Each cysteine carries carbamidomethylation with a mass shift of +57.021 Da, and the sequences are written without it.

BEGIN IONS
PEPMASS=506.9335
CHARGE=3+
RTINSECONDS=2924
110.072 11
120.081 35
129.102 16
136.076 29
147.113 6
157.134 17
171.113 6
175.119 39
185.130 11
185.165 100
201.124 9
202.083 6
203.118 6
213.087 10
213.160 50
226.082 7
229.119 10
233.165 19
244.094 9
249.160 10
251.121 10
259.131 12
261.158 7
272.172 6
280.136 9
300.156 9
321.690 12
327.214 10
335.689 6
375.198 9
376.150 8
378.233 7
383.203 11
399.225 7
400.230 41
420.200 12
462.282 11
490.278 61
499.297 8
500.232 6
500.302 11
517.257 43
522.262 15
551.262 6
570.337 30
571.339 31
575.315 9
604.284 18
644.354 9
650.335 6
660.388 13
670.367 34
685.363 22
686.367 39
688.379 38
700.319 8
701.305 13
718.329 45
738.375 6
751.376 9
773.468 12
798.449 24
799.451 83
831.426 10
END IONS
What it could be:
#1 RGLYPTINSPMNR (0.99)
Mods: none
Molecular formula: C65H107N21O19S
Precursor error: +0.9 ppm
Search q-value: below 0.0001
Species: Paracoccus denitrificans
Neutral mass: 1517.779 Da
Fragment assignments:
136.076: imm(Y)
175.119: y1
259.131: y4++
327.214: b3
335.689: b6-H2O++
420.200: y3
462.282: a4
490.278: b4
500.232: y4-NH3
517.257: y4
604.284: y5
660.388: a6
670.367: b6-H2O
688.379: b6
700.319: y6-H2O
701.305: y6-NH3
718.329: y6
831.426: y7
Probable co-eluting peptide: LVLDAVPQR, charge 2, m/z 505.80; its peaks: b2 213.160, y3 400.230, y4 499.297, y5 570.337, y6 685.363, y7 798.449

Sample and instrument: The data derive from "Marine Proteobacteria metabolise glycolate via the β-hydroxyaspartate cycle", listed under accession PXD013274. Organism of origin: Paracoccus denitrificans PD1222. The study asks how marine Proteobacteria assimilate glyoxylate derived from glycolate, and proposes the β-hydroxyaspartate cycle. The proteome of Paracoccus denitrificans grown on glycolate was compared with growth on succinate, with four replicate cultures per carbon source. Conditions of this sample: strain: PD1222; material: cells; time: mid-exponential phase; extract: SDS lysate, tryptic peptides (SP3). The protease here was trypsin. What were the spectra measured on? Q Exactive.